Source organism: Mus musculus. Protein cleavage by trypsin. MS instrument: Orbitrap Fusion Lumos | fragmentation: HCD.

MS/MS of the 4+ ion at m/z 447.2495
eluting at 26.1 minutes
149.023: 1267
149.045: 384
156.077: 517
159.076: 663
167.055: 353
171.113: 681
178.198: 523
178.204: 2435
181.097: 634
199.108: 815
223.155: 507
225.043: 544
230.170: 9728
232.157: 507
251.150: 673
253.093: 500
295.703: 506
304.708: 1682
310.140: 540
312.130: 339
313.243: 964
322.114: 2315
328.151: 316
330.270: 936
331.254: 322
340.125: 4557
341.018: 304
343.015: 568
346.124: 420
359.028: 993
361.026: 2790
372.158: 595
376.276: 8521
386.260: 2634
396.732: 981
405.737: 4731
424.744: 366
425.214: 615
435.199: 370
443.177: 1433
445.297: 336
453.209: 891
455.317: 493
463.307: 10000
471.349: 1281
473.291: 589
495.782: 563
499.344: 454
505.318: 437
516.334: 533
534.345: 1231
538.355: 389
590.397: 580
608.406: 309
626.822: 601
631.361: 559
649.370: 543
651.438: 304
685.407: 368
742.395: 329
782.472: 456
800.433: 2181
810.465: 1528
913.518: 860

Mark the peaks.
int. AS 159.076
int. PT-CO 171.113
int. PT-H2O 181.097
int. PT 199.108
y2-H2O++ 223.155
intact tag 230.170
y2++ 232.157
int. HL 251.150
int. DH 253.093
int. PTE-H2O 310.140
a3+ 312.130
b3-H2O+ 322.114
int. PTE 328.151
b3+ 340.125
int. TED 346.124
y1+ 376.276
b5-H2O++ 396.732
b5++ 405.737
a4+ 425.214
b4-H2O+ 435.199
int. PTED 443.177
y2-H2O+ 445.297
b4+ 453.209
int. K[+229.1629]P 455.317
y2+ 463.307
int. LK[+229.1629] 471.349
b7-H2O++ 495.782
y3-H2O+ 516.334
y3+ 534.345
int. HLK[+229.1629] 608.406
b9++ 626.822
y4-H2O+ 631.361
y4+ 649.370
int. K[+229.1629]PTE 685.407
a5+ 782.472
b5+ 810.465

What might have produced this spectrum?
SDHLK[+229.1629]PTEDASK[+229.1629] (prob. 0.99)

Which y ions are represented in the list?
y1, y2, y3 and y4.